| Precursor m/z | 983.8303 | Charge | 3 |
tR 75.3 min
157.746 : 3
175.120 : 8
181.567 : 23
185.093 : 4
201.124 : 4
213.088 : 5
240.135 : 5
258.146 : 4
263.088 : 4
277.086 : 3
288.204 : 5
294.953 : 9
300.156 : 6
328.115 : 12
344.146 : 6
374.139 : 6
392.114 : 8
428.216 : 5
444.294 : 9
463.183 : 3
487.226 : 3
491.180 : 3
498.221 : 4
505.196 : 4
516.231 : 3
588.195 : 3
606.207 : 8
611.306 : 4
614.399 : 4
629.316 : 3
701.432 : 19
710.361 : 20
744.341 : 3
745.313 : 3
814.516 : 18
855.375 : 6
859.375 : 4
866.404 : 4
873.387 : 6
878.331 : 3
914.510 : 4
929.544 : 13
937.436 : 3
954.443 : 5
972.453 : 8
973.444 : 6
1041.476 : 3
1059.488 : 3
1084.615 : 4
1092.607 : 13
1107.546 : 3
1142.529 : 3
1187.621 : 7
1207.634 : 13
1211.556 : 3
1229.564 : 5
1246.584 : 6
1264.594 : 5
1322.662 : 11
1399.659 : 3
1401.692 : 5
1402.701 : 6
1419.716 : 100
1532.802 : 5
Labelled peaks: 175.120 [y1+] | 288.204 [y2+] | 444.294 [y4+] | 614.399 [y5+] | 701.432 [y6+] | 814.516 [y7+] | 929.544 [y8+] | 1092.607 [y9+] | 1207.634 [y10+] | 1322.662 [y11+] | 1419.716 [y12+] | 710.361 [y12++] | 1532.802 [y13+] | 300.156 [b3+] | 629.316 [b6+] | 744.341 [b7+] | 873.387 [b8+] | 972.453 [b9+] | 1059.488 [b10+] | 1401.692 [y12-H2O+] | 1402.701 [y12-NH3+] | 611.306 [b6-H2O+] | 855.375 [b8-H2O+] | 954.443 [b9-H2O+] | 1041.476 [b10-H2O+] | 1142.529 [b11-H2O+] | 1229.564 [b12-H2O+] | 1399.659 [b13-H2O+] | 185.093 [int(PD-CO)] | 201.124 [int(TV)] | 213.088 [int(PD)] | 240.135 [int(SK(ac)-H2O)] | 258.146 [int(SK(ac))] | 328.115 [int(PDD)] | 344.146 [int(VDE)] | 491.180 [int(PDDY)] | 606.207 [int(PDDYD)]
Assignment: IGEETVDEVSTSK(ac)IPDDYDLSK(ac)GVLR 0.90
Formula: C127H205N31O49
Calculated mass: 2948.4502 Da
Precursor error: +6.4 ppm
Backbone bonds with an ion: 18 of 25
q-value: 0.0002
Stretches of unproven order: I1-E3, E4-V6, T11-K13, G23-V24

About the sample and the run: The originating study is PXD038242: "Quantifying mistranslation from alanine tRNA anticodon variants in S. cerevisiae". The sample analysed here came from Saccharomyces cerevisiae. The sample: material: cells; medium: medium lacking leucine and uracil. The proteins underwent trypsin digestion. The spectra come from Orbitrap Eclipse, and fragmentation was by HCD.